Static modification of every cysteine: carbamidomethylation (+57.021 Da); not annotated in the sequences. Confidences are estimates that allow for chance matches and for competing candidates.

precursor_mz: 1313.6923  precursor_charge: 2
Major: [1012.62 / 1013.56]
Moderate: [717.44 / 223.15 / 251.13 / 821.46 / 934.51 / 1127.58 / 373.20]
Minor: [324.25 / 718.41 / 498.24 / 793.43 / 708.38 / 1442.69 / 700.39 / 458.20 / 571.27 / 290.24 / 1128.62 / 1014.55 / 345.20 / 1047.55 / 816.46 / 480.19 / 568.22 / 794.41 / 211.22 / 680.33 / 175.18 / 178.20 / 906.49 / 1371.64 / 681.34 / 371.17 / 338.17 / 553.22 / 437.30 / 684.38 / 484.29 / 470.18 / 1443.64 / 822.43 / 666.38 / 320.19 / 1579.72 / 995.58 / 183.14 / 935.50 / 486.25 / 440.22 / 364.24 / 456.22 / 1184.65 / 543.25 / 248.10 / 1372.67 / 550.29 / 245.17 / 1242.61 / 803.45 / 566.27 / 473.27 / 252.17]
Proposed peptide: HISCPLLILHAEDDPVVPFQLGR (99%)
Modifications: only the fixed ones; Elemental formula: C119H188N32O33S; Bonds covered: 17 of 22; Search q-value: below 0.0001; From protein: Lysophosphatidylserine lipase ABHD12 (ABHD12, Q8N2K0); Residues: 320-342; Observed mass: 2625.370 Da
Annotated peaks: [(1012.62, "y9+"), (1013.56, "y9+ isotope"), (717.44, "y6+"), (223.15, "a2+"), (251.13, "b2+"), (821.46, "b7+"), (934.51, "b8+"), (1127.58, "y10+"), (718.41, "y6+ isotope"), (498.24, "b4+"), (793.43, "a7+"), (708.38, "b6+"), (1442.69, "y13+"), (700.39, "y6-NH3+"), (1128.62, "y10+ isotope"), (345.20, "y3+"), (1047.55, "b9+"), (816.46, "y7+"), (480.19, "b4-H2O+"), (680.33, "a6+"), (175.18, "y1+"), (906.49, "a8+"), (1371.64, "y12+"), (338.17, "b3+"), (470.18, "a4+"), (1443.64, "y13+ isotope"), (822.43, "b7+ isotope"), (320.19, "b3-H2O+"), (1579.72, "y14+"), (995.58, "y9-NH3+"), (935.50, "b8+ isotope"), (456.22, "y4-NH3+"), (1184.65, "b10+"), (1372.67, "y12+ isotope"), (1242.61, "y11+"), (803.45, "b7-H2O+"), (473.27, "y4+")]

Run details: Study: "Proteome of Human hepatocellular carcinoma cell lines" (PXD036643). The sample material stems from Homo sapiens. The digestion used trypsin. Spectra from Q Exactive HF, fragmentation method HCD. Expect fragment mass errors of up to 0.5 m/z.